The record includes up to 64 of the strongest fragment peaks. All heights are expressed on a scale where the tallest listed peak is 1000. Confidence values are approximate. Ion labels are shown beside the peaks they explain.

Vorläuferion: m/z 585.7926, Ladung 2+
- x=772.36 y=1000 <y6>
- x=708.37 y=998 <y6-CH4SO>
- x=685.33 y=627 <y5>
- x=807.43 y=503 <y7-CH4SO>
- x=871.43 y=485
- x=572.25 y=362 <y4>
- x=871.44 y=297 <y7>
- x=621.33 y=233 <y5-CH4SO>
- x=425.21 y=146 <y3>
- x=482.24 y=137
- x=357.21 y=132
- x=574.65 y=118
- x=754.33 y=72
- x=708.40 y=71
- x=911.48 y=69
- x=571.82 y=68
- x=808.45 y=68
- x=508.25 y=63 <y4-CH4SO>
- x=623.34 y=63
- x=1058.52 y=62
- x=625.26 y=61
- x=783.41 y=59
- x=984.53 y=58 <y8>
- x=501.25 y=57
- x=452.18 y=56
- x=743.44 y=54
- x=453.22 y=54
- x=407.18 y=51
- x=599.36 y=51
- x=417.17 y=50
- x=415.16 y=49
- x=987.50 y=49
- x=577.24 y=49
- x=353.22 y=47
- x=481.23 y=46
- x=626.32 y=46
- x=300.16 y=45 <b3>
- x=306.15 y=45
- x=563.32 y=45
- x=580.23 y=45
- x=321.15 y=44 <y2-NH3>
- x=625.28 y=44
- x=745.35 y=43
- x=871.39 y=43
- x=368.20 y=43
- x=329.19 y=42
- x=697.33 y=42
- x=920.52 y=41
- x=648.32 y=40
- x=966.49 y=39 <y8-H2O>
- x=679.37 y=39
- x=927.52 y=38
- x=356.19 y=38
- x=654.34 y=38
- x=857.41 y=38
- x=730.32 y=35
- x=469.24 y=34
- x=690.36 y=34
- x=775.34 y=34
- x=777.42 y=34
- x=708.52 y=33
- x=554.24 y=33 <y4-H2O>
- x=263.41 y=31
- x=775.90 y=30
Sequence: EGIVSIM(+15.99)SYR (0.99)
Mods: oxidation on M7
Calculated monoisotopic mass: 1169.5751 Da
Mass error: -3.8 ppm
Share of listed intensity explained: 59%
Bonds covered: 6 of 9
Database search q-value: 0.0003
Residues the ladder does not order: E1-G2, S8-R10

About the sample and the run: The enzyme used for digestion was trypsin.